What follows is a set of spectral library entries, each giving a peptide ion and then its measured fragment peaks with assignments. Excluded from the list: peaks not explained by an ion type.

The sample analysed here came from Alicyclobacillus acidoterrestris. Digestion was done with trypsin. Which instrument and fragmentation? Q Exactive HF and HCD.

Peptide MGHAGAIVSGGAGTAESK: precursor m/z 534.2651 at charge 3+
[
(110.071, 20) [immonium H]
(129.102, 12) [y1-H2O]
(147.112, 8) [y1]
(202.081, 11) [int SGG]
(234.145, 18) [y2]
(326.126, 10) [b3]
(363.186, 8) [y3]
(397.165, 9) [b4]
(434.224, 12) [y4]
(497.228, 7) [a6]
(525.223, 55) [b6]
(592.293, 55) [y6]
(610.313, 19) [a7]
(620.295, 10) [b7-H2O]
(638.307, 100) [b7]
(663.331, 22) [y7]
(720.353, 36) [y8]
(737.376, 23) [b8]
(777.374, 47) [y9]
(846.394, 11) [y10-H2O]
(864.406, 69) [y10]
]
Assignment confidence: confident

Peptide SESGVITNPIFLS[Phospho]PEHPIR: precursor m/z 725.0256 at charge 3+
[
(110.071, 20) [immonium H]
(120.081, 25) [immonium F]
(175.119, 43) [y1]
(189.087, 88) [a2]
(217.082, 89) [b2]
(244.129, 38) [int SGV]
(343.125, 43) [b4-H2O]
(385.255, 42) [y3]
(522.314, 23) [y4]
(644.363, 46) [y11-H3PO4²⁺]
(693.355, 48) [y11²⁺]
(748.409, 61) [y6]
(817.435, 39) [y7-H3PO4]
(930.513, 48) [y8-H3PO4]
(1077.584, 100) [y9-H3PO4]
(1175.565, 32) [y9]
(1176.562, 34) [y9 iso1]
(1287.723, 46) [y11-H3PO4]
(1288.716, 60) [y11-H3PO4 iso1]
]
Assignment confidence: confident

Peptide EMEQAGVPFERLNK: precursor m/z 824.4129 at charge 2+
[
(120.080, 9) [immonium F]
(129.102, 8) [y1-H2O]
(130.086, 5) [y1-NH3]
(147.112, 7) [y1]
(197.128, 5) [int VP]
(200.102, 5) [int QA]
(233.096, 8) [a2]
(240.098, 8) [int EQ-H2O]
(258.108, 11) [int EQ]
(261.090, 7) [b2]
(356.195, 5) [int QAGV]
(372.121, 8) [b3-H2O]
(389.149, 7) [int MEQ]
(500.181, 9) [b4-H2O]
(530.341, 6) [y4]
(571.218, 9) [b5-H2O]
(628.233, 5) [b6-H2O]
(646.253, 6) [b6]
(757.396, 8) [int PFERLN]
(886.483, 7) [y7-NH3]
(903.506, 100) [y7]
(1002.572, 7) [y8]
(1042.567, 8) [y9-NH3]
(1059.590, 37) [y9]
(1130.626, 24) [y10]
(1131.631, 25) [y10 iso1]
(1241.669, 5) [y11-NH3]
(1258.692, 6) [y11]
]
Assignment confidence: confident